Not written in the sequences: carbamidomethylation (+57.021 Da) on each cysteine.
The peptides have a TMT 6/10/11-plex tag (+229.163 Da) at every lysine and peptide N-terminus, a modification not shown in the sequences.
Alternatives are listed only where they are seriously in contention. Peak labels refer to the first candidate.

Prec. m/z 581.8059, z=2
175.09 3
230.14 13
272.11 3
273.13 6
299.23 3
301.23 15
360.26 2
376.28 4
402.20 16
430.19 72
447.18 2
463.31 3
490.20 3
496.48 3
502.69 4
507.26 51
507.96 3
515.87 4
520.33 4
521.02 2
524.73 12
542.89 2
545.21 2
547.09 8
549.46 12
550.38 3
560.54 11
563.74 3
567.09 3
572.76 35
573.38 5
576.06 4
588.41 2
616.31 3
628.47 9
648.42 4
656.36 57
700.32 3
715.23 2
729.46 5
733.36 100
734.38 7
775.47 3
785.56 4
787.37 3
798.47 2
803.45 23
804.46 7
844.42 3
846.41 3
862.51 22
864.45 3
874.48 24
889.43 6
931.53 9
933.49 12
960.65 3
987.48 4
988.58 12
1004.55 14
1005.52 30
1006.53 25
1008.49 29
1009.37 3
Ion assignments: y1 +R = 175.09, y4 +AGG = 360.26, y5 +F = 507.26, y7 +PE = 733.36, y8 +E = 862.51, b1 +A = 301.23, b2 +E = 430.19, b4 +PE = 656.36, b5 +F = 803.45, b6 +A = 874.48, b7 +G = 931.53, b8 +G = 988.58, y3-NH3 = 272.11, y5-NH3 = 490.20, y8-H2O = 844.42, a2 = 402.20, a5 = 775.47, p-H2O++ = 572.76, y7 iso1 = 734.38, b5 iso1 = 804.46
Rank 1: AEPEFAGGR (secure)
Modified residues: only the fixed ones | Elemental formula: C48[13C]4H80N13[15N]O16 | Monoisotopic mass: 1161.5981 Da | Cleavages seen: 7 of 8 | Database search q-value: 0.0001 | From protein: Gametogenetin-binding protein 2 (GGNBP2, Q9H3C7) | Residues: 275-283 | Order taken from the database: P3-E4

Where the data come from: Sample species: Homo sapiens. Sample details: fraction: 5. Proteolysis: trypsin. Setup: Orbitrap Fusion Lumos, CID. Fragments were measured at unit resolution, so match them within 0.5 m/z.